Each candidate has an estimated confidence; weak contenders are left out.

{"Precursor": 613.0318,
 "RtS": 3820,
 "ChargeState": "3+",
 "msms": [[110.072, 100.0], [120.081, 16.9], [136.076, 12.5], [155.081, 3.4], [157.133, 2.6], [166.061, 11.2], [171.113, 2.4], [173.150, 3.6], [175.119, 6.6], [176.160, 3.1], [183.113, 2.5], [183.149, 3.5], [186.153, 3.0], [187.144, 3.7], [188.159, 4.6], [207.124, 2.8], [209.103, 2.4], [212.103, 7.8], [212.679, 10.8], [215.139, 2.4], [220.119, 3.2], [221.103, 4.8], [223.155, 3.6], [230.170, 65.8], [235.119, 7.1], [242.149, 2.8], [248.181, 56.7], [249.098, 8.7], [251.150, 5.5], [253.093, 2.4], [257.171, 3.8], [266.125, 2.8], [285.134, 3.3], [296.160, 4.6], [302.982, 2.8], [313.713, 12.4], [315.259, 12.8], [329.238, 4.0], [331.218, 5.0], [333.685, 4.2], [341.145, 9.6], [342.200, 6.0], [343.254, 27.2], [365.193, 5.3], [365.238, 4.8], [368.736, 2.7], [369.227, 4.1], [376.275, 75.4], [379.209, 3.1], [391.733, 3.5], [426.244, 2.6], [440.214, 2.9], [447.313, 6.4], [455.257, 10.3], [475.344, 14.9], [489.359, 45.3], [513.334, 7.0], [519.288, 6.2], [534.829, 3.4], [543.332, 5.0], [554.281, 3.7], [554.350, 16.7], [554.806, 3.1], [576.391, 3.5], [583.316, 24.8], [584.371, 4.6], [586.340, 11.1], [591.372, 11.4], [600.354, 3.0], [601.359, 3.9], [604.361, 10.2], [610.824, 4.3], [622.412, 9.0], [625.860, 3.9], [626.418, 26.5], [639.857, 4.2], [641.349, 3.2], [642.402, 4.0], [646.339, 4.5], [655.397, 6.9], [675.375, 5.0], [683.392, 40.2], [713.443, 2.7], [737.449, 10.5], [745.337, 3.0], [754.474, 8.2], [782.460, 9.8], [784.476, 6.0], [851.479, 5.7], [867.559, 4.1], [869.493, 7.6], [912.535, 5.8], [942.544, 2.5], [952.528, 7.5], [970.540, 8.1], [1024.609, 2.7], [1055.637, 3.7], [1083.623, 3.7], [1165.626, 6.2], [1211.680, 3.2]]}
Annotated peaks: 376.275 [y1 +K(tmt)] | 489.359 [y2 +L] | 626.418 [y3 +H] | 313.713 [y3++] | 754.474 [y4 +Q] | 867.559 [y5 +L] | 1055.637 [y7 +ST] | 343.254 [b1 +(tmt)-L] | 554.350 [b3 +PN] | 683.392 [b4 +E] | 782.460 [b5 +V] | 869.493 [b6 +S] | 970.540 [b7 +T] | 1083.623 [b8 +L] | 1211.680 [b9 +Q] | 737.449 [y4-NH3] | 369.227 [y4-NH3++] | 851.479 [b6-H2O] | 952.528 [b7-H2O] | 315.259 [a1] | 655.397 [a4] | 942.544 [a7] | 187.144 [internal TL-CO] | 212.103 [internal PN] | 215.139 [internal TL] | 223.155 [internal HL-CO] | 242.149 [internal LQ] | 251.150 [internal HL] | 266.125 [internal QH] | 341.145 [internal PNE] | 379.209 [internal LQH] | 440.214 [internal PNEV] | 110.072 [imm(H)] | 230.170 [intact tag]
Possible identities:
#1 (tmt)-LPNEVSTLQHLK(tmt) (very strong, 99%)
Modifications: a TMT 6/10/11-plex tag on the N-terminus and a TMT 6/10/11-plex tag on K12; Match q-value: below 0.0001; From protein: Leucine rich repeat containing 20 (LRRC20, A0A9L0TG65); Location: 132-143; Species: Equus caballus; Order not fixed by the main ion series: P2-N3
Probable co-eluting peptide: (tmt)-AEIGIAMGSGTAVAK(tmt) (3+), giving 447.313 [y2] | 543.332 [b3] | 600.354 [b4] | 713.443 [b5] | 784.476 [b6]

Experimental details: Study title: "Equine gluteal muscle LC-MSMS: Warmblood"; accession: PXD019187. Taxon: Equus caballus. Recorded for this sample: strain: Warmblood; material: gluteus medius muscle; mixed groups: myofibrillar myopathy and control horses in one TMT10 set; extract: RIPA buffer protein extract, tryptic peptides. Proteins were subjected to digestion with trypsin. The instrument was Q Exactive HF.